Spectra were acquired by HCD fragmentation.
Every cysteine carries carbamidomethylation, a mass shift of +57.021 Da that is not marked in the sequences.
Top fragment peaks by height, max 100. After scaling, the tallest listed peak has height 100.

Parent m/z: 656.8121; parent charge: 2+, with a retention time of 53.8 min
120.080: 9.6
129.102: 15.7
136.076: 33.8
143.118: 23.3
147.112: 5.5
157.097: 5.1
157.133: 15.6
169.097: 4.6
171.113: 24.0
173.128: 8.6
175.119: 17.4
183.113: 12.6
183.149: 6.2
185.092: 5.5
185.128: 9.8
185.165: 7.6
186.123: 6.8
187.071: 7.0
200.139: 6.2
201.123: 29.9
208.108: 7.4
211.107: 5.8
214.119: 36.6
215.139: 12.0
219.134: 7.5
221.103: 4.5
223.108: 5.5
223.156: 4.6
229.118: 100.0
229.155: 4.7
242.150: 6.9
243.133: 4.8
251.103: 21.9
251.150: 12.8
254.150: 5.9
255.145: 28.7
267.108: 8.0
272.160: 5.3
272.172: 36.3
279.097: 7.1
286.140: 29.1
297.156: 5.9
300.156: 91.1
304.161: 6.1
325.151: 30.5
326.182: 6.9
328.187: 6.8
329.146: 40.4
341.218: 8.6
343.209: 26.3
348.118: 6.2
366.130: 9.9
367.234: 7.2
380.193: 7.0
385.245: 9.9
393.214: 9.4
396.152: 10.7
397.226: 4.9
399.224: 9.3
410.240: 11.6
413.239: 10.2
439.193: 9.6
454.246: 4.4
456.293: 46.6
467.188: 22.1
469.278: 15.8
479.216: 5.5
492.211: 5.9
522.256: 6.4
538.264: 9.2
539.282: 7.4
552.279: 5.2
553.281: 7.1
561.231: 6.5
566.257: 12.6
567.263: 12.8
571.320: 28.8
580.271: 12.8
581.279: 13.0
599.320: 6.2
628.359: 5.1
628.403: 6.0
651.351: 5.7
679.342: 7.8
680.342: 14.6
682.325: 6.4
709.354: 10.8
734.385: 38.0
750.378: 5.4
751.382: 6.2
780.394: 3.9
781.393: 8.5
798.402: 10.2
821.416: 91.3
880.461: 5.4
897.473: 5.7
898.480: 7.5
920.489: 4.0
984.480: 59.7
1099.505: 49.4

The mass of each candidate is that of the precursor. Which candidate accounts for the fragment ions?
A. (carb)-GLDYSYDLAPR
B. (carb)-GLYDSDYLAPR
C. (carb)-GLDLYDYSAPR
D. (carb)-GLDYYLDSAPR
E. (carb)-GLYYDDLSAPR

A fits best. Totals of matched b and y ions: 12 for A, 9 for B, 8 for C, 9 for D and 5 for E.

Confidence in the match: 99%
Marked peaks: 175.119 [y1] | 272.172 [y2] | 343.209 [y3] | 456.293 [y4] | 571.320 [y5] | 734.385 [y6] | 821.416 [y7] | 984.480 [y8] | 1099.505 [y9] | 214.119 [b2] | 329.146 [b3] | 492.211 [b4] | 255.145 [y2-NH3] | 326.182 [y3-NH3] | 561.231 [b5-H2O] | 186.123 [a2] | 300.156 [internal DLA] | 348.118 [internal DYS-H2O] | 366.130 [internal DYS] | 479.216 [internal LDYS] | 136.076 [immonium Y]